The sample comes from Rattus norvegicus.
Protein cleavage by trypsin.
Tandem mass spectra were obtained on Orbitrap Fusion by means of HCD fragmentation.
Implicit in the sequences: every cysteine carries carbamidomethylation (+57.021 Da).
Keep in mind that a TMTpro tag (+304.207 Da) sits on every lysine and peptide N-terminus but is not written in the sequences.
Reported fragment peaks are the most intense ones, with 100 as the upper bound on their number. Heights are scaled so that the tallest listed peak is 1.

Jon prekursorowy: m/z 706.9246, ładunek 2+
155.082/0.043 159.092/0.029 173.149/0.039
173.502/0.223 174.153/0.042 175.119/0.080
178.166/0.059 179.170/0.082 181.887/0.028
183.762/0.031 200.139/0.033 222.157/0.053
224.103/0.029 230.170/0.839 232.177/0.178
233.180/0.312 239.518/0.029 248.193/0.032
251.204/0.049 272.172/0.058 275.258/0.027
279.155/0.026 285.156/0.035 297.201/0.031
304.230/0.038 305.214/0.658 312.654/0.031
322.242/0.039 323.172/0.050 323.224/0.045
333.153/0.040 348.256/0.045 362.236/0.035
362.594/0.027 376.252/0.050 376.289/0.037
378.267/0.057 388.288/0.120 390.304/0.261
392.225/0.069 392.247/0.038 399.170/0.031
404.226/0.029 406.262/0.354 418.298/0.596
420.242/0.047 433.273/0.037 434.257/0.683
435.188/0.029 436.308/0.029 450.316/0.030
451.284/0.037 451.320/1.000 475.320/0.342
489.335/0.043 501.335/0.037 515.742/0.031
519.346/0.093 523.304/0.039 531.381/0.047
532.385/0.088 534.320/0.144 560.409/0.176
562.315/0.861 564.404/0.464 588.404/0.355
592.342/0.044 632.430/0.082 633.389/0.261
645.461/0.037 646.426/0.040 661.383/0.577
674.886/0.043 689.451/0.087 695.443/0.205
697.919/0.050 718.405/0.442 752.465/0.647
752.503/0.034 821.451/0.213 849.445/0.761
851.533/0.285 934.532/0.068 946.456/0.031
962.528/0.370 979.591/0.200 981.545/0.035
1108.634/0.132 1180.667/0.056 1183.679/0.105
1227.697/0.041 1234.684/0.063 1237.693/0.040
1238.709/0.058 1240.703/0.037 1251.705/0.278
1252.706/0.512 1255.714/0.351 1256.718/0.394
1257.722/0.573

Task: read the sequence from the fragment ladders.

The 2+ precursor ion, m/z 706.9246, has neutral mass 1411.835 Da.

y ladder, starting at 19.018 for water plus a proton, read from the C-terminus:
y1 451.320: +432.302 = K(+304.21)
y2 564.404: +113.084 = L/I
y3 695.443: +131.039 = M
y4 752.465: +57.022 = G
y5 851.533: +99.068 = V
y6 979.591: +128.058 = Q
Difference between MH+ and the last y ion: 433.25 = E with the terminal +304.21

Reading the b ions from the N-terminus, with a proton (1.007) as the start:
b1 434.257: +433.250 = E with the terminal +304.21
b2 562.315: +128.058 = Q
b3 661.383: +99.068 = V
b4 718.405: +57.022 = G
b5 849.445: +131.040 = M
b6 962.528: +113.083 = L/I
Gap between the last b ion and the whole peptide (MH+, less water): 432.30 = K(+304.21)

The sequence assigned to this spectrum is EQVGMIK, and its computed mass is 1411.835 Da. These steps cannot tell L from I.

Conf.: 0.99
Fragment ions:
| m/z | ion |
|---|---|
| 451.32 | y1 |
| 564.40 | y2 |
| 695.44 | y3 |
| 752.47 | y4 |
| 851.53 | y5 |
| 979.59 | y6 |
| 434.26 | b1 |
| 562.32 | b2 |
| 661.38 | b3 |
| 718.41 | b4 |
| 849.45 | b5 |
| 962.53 | b6 |
| 406.26 | a1 |
| 534.32 | a2 |
| 633.39 | a3 |
| 821.45 | a5 |
| 934.53 | a6 |
| 697.92 | precursor-H2O^2+ |
| 285.16 | QVG internal |
| 305.21 | tag ion |